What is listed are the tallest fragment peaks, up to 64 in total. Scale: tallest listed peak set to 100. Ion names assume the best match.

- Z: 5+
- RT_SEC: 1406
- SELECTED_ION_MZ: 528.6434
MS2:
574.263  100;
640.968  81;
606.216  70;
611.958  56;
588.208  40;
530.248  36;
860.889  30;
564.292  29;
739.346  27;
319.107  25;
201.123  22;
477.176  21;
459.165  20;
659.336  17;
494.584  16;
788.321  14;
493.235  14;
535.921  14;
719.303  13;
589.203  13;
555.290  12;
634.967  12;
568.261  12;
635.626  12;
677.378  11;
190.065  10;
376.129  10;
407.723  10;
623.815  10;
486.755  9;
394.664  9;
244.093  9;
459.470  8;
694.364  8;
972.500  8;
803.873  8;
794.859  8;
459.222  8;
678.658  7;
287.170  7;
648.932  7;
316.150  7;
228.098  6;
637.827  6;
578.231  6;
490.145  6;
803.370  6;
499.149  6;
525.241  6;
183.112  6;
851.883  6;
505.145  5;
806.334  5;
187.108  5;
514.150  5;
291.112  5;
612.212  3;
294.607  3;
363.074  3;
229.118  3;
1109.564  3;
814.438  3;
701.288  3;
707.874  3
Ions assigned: 564.292 y4; 677.378 y5 +I; 814.438 y6 +H; 407.723 y6(2+); 972.500 y8 +GT; 486.755 y8(2+); 1109.564 y9 +H; 555.290 y9(2+); 623.815 y10(2+) +H; 659.336 y11(2+) +A; 739.346 y12(2+) +C(cam); 493.235 y12(3+); 803.370 y13(2+) +Q; 535.921 y13(3+); 860.889 y14(2+) +D; 574.263 y14(3+); 611.958 y15(3+) +L; 640.968 y16(3+) +S; 678.658 y17(3+) +L; 319.107 b2 +(cam)-C(cam)T; 376.129 b3 +G; 477.176 b4 +T; 606.216 b5 +E; 719.303 b6 +L; 806.334 b7 +S; 794.859 y13-17(2+); 851.883 y14-18(2+); 459.165 b4-18; 588.208 b5-18; 701.288 b6-18; 788.321 b7-18; 190.065 a1; 291.112 a2; 525.241 prec-17(5+); 183.112 int(LS-18); 201.123 int(LS); 229.118 int(LD); 244.093 int(DQ); 316.150 int(SLD); 803.873 y13(2+) 13C
Potential peptides: {"(cam)-C(cam)TGTELSLDQC(cam)AHHGTHITC(cam)KR": 0.75}

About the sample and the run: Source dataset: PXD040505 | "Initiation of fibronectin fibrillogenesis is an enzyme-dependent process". Species: Homo sapiens. The study asks whether fibronectin fibril formation starts with an enzyme-dependent step before force transmission, namely fibronectin oxidation by lysyl oxidase family members. Mass spectrometry was used to detect oxidation of lysine residues on fibronectin. Proteins were cut into peptides with trypsin. Fragmentation = HCD.